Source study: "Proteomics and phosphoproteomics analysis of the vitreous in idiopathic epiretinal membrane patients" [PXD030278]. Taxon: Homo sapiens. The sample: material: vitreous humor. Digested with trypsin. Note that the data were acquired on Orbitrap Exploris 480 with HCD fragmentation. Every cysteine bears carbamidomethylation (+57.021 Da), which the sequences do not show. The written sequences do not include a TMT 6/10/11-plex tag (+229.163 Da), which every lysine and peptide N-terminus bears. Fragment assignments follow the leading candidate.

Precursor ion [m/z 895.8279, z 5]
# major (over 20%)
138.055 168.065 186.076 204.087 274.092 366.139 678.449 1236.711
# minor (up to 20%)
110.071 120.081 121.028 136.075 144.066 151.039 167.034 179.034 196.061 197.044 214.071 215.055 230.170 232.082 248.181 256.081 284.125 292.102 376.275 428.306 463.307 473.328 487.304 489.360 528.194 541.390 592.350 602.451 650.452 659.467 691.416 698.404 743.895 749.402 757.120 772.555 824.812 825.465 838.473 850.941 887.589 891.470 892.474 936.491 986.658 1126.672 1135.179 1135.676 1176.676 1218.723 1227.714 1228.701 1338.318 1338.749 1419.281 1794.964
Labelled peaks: nothing assigned
Plausible peptides: unidentified
Neutral mass: 4474.103 Da